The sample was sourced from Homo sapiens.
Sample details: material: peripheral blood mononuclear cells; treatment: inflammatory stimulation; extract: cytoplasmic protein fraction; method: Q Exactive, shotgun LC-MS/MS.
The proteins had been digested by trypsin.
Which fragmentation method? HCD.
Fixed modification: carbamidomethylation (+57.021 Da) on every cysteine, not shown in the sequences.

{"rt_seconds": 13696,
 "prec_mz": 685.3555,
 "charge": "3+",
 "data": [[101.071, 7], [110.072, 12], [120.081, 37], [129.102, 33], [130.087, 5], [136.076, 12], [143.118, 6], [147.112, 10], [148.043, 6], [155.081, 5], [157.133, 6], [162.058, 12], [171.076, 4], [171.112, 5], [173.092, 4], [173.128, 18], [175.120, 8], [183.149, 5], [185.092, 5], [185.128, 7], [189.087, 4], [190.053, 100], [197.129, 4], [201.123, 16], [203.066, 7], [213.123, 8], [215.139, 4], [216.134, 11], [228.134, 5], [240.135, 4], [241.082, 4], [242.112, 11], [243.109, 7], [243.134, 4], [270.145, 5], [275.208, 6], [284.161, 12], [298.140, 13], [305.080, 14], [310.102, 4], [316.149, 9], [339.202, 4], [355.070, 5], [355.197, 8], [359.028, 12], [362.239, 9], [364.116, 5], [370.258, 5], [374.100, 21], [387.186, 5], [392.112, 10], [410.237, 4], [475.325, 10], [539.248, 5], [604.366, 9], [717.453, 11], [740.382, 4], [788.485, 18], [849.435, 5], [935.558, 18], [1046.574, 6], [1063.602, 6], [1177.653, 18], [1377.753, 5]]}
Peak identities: y_1 +K at 147.112 | y_2 +K at 275.208 | y_3 +S at 362.239 | y_4 +L at 475.325 | y_5 +E at 604.366 | y_6 +L at 717.453 | y_7 +A at 788.485 | y_8 +F at 935.558 | y_9 +Q at 1063.602 | y_10 +N at 1177.653 | b_1 +[+42.0106]-M[+15.9949] at 190.053 | b_2 +D at 305.080 | b_3 +S at 392.112 | y_1-H2O at 129.102 | y_1-NH3 at 130.087 | b_2-CH4SO at 241.082 | b_3-H2O at 374.100 | a_1 at 162.058 | a_3 at 364.116 | internal AT-H2O at 155.081 | internal LA-CO at 157.133 | internal TS-H2O at 171.076 | internal AT at 173.092 | internal SL-CO at 173.128 | internal LA at 185.128 | internal TS at 189.087 | internal SL at 201.123 | internal DS at 203.066 | internal LE-CO at 215.139 | internal SK at 216.134 | internal IN at 228.134 | internal NQ at 243.109 | internal LE at 243.134 | internal DSL-H2O at 298.140 | internal DSL at 316.149 | internal DSLA at 387.186 | imm. Q at 101.071 | imm. F at 120.081
Best hit: [+42.0106]-M[+15.9949]DSLATSINQFALELSKK
ID confidence: 99%
Formula: C89H148N22O31S | Calculated mass: 2053.0402 Da | Precursor error: +2.2 ppm | Source protein: Serpin B10 (SERPINB10, P48595) | Organism: Homo sapiens | Observed mass: 2053.045 Da | Order taken from the database: L4-I8